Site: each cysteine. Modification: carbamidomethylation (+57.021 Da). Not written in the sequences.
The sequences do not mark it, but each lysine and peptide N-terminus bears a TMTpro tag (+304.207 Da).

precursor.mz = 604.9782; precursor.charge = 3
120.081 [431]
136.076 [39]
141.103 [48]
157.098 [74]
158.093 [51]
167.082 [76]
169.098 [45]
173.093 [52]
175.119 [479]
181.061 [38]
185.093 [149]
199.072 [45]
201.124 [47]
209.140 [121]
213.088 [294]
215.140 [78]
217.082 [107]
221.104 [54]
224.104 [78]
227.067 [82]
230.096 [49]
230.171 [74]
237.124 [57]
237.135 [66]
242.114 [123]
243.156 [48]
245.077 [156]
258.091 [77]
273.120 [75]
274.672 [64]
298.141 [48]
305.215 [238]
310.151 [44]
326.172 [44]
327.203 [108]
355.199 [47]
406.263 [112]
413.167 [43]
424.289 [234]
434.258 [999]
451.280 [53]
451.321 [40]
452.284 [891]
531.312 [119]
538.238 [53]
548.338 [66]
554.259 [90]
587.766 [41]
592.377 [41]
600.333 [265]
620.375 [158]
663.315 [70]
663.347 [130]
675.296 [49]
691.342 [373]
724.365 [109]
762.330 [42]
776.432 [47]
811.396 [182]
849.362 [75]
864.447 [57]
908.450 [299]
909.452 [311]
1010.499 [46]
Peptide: EPCITPSGITYDR, probability 99%
PTMs: only the fixed ones | Monoisotopic mass: 1811.9048 Da | Precursor error: +4.4 ppm | Intensity explained: 44% | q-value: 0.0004 | From protein: E3 ubiquitin-protein ligase CHIP (Stub1, A6HD62) | Residues: 243-255 | Order not fixed by the main ion series: I4-T5, G8-I9, T10-D12
Matched peaks: 136.076 is Y immonium, 158.093 is y1-NH3, 175.119 is y1, 224.104 is int(PSG-H2O), 242.114 is int(PSG), 273.120 is y2-NH3, 305.215 is tag ion, 355.199 is int(PSGI), 406.263 is a1, 434.258 is b1, 531.312 is b2, 554.259 is y4, 663.347 is a3, 691.342 is b3, 724.365 is y6, 811.396 is y7, 908.450 is y8, 909.452 is y8 M+1

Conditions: Sample source (organism): Rattus norvegicus. Sample conditions: material: whole brain. Peptides were produced with trypsin as the protease. For these measurements the instrument was Orbitrap Fusion and fragmentation was done by HCD.